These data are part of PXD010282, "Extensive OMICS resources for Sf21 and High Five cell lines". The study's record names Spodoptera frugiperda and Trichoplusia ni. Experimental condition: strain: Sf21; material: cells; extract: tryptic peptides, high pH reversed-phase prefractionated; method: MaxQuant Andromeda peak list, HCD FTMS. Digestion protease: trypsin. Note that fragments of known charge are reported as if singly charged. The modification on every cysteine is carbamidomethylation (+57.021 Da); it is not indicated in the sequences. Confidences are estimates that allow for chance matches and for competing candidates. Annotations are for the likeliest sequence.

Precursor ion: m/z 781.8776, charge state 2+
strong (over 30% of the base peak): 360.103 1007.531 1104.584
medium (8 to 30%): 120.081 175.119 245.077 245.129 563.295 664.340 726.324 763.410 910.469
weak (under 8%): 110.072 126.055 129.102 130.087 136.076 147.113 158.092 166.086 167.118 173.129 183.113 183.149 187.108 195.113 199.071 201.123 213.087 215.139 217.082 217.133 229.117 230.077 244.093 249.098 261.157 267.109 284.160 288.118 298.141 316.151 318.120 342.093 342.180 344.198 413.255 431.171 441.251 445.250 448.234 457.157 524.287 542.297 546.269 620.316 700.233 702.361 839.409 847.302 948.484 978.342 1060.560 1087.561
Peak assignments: 175.119 -> y1, 563.295 -> y5, 664.340 -> y6, 763.410 -> y7, 1007.531 -> y9, 1104.584 -> y10, 245.077 -> b2, 360.103 -> b3, 158.092 -> y1-NH3, 448.234 -> y4-H2O, 546.269 -> y5-NH3, 1087.561 -> y10-NH3, 342.093 -> b3-H2O, 217.082 -> a2, 167.118 -> int(PP-CO), 173.129 -> int(VT-CO), 183.113 -> int(VT-H2O), 195.113 -> int(PP), 201.123 -> int(VT), 217.133 -> int(PF-CO), 245.129 -> int(PF), 342.180 -> int(PPF), 344.198 -> int(PFV), 441.251 -> int(VPPF), 542.297 -> int(PPFVT), 120.081 -> imm. F, 136.076 -> imm. Y
Suggested sequence: DEDVPPFVTPYGAR (confidence 0.99)
Formula: C71H103N17O23
Error: -0.4 ppm
Matched intensity: 76%
Bonds covered: 8 of 13
Neutral mass: 1561.741 Da